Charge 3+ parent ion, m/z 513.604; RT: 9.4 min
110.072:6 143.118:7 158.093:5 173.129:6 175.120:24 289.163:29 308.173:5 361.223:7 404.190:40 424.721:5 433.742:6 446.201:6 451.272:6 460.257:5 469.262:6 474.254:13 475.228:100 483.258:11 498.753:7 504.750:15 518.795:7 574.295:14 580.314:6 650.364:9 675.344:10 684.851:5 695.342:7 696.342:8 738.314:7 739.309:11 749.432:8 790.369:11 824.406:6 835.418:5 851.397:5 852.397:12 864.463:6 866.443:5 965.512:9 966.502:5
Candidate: VAHDKVVDTVAN[+0.9840]GGR, 99%
PTMs: deamidation on N12
Explained intensity: 67%
Protein match: Small ribosomal subunit protein uS2 (rpsB, Q72DQ5)
Location: 52-66
Taxon: Nitratidesulfovibrio vulgaris
Neutral mass: 1537.790 Da
Peak identities:
* 110.072 = H immonium
* 143.118 = a2
* 158.093 = y1-NH3
* 175.120 = y1
* 289.163 = y3
* 308.173 = b3
* 404.190 = y4
* 474.254 = b9-H2O++
* 475.228 = y5
* 483.258 = b9++
* 574.295 = y6
* 650.364 = b6
* 675.344 = y7
* 684.851 = y13++
* 749.432 = b7
* 790.369 = y8
* 864.463 = b8
* 965.512 = b9

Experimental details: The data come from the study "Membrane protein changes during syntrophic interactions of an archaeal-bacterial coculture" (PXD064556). Species listed for the study: Nitratidesulfovibrio vulgaris str. Hildenborough and Methanococcus maripaludis S2. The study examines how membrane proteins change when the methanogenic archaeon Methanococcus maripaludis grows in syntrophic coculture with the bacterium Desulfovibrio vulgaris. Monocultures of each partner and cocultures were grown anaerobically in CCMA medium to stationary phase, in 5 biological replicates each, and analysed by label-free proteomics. Conditions of this sample: material: whole cells; medium: CCMA medium, anaerobic, 37 °C; time: stationary phase. Proteolytic enzyme: trypsin. Instrument used: Orbitrap Exploris 480. Fragmentation used: HCD.